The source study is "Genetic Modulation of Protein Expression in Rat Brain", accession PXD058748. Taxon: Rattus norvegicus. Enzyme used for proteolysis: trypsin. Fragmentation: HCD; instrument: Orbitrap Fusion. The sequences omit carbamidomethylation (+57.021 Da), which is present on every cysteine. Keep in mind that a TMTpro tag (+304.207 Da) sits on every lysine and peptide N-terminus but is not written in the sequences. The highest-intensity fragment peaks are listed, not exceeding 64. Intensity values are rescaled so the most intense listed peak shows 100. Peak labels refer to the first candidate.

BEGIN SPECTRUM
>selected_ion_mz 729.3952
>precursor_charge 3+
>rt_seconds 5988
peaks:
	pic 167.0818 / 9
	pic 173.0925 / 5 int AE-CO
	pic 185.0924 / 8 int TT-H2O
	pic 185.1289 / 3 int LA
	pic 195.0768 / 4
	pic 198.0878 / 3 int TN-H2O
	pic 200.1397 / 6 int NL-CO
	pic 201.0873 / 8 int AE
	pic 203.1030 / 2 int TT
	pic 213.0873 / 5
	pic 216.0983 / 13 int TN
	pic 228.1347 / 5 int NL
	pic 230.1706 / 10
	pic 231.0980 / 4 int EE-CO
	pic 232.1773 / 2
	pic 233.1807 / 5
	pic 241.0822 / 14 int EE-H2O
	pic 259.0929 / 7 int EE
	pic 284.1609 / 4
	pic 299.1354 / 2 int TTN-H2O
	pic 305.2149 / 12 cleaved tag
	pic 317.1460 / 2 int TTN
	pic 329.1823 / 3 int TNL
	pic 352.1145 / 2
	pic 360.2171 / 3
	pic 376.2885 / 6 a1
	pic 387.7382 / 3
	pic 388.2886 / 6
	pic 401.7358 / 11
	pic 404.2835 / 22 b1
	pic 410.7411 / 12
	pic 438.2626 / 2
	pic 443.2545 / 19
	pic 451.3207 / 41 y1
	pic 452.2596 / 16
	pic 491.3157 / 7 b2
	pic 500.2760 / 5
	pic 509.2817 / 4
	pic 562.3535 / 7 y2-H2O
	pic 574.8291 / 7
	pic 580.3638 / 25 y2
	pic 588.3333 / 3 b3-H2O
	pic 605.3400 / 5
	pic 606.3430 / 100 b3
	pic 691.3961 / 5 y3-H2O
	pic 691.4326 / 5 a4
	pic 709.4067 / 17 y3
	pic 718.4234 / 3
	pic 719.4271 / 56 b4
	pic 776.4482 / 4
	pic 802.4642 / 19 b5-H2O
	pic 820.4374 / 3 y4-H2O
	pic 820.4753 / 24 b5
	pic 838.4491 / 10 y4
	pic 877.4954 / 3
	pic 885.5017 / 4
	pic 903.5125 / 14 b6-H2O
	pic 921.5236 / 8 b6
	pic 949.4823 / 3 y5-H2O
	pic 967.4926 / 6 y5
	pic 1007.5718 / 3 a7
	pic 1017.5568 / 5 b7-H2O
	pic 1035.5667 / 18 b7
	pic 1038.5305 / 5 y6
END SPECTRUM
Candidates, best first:
1. VSDLTTNLAEEEEK (99%)
Molecular formula: C81[13C]14H158N18[15N]4O35
Precursor mass error: +1.2 ppm
Share of listed intensity explained: 78%
Cleavages seen: 13 of 13
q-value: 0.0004
Precursor neutral mass: 2185.164 Da
Stretches of unproven order: none